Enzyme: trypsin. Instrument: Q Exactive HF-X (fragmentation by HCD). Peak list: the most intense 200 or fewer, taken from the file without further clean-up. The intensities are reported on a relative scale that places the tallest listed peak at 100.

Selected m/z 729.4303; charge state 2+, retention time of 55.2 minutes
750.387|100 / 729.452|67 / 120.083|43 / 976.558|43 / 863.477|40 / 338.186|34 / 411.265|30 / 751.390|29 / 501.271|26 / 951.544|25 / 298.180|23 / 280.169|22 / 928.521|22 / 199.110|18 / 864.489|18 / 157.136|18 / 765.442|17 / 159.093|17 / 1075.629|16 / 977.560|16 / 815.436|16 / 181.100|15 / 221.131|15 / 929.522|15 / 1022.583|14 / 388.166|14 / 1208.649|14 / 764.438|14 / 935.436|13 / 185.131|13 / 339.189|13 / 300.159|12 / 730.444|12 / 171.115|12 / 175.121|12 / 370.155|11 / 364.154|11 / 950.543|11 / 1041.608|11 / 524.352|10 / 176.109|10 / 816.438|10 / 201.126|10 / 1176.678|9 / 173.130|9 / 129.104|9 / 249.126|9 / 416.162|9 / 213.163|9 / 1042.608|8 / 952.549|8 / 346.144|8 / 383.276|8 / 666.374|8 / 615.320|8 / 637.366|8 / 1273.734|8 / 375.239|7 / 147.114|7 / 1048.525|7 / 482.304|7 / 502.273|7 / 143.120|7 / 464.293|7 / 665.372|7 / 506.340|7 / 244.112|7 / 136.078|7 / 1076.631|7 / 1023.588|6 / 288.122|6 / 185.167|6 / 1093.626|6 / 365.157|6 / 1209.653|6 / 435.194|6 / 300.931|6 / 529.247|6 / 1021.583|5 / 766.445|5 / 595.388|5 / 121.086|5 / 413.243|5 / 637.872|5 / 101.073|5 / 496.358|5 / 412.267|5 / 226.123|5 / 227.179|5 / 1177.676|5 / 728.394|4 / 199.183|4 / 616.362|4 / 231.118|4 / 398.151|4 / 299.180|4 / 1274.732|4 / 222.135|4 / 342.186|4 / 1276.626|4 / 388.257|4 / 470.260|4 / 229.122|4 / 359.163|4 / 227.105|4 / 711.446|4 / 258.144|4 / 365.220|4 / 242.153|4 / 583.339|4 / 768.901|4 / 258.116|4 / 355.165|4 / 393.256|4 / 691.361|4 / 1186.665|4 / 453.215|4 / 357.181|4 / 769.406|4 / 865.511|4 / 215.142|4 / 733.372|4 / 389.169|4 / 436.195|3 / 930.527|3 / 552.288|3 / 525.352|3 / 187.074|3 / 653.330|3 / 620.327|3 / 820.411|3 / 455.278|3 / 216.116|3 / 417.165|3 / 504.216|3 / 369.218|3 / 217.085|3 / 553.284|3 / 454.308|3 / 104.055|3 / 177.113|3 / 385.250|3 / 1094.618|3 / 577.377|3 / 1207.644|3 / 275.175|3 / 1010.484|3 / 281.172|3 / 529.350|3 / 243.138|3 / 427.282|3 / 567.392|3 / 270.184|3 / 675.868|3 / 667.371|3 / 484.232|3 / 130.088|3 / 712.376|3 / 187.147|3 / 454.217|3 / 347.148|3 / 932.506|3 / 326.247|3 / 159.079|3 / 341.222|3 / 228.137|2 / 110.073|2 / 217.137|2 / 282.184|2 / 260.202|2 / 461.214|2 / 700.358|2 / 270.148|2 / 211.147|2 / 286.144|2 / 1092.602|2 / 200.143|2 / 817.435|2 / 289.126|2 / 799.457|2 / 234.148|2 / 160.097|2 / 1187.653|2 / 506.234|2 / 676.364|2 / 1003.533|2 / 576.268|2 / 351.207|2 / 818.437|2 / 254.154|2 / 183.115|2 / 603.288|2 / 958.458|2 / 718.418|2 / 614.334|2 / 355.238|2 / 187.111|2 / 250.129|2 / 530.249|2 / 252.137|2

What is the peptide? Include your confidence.
IAPTVLLPYDTVR, confident

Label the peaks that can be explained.
immonium Y at 136.078, a2 at 157.136, y1 at 175.121, b2 at 185.131, internal APT-18 at 252.137, internal APT at 270.148, internal PTV-18 at 280.169, internal PTV-18 isotope at 281.172, b3 at 282.184, internal PTV at 298.180, internal VLL at 326.247, b4-18 at 365.220, internal APTV at 369.218, y3 at 375.239, internal PTVL at 411.265, internal PTVL isotope at 412.267, a5 at 454.308, b5-18 at 464.293, b5 at 482.304, internal PTVLL at 524.352, internal PTVLL isotope at 525.352, a6 at 567.392, b6-18 at 577.377, b6 at 595.388, y11^2+ at 637.366, y11^2+ isotope at 637.872, y5 at 653.330, y6 at 750.387, y6 isotope at 751.390, y7 at 863.477, y8 at 976.558, y8 isotope at 977.560, y9 at 1075.629, y9 isotope at 1076.631, y10 at 1176.678, y10 isotope at 1177.676, y11 at 1273.734, y11 isotope at 1274.732
Likely also present: FTDAASVVIVDYR/2 at m/z 728.39, with b2 at 249.126, y2 at 338.186, b3 at 364.154, b4 at 435.194, y3 at 453.215, b5 at 506.234, y4 at 552.288, y5 at 665.372, y6 at 764.438, y8 at 950.543, y9 at 1021.583, y11 at 1207.644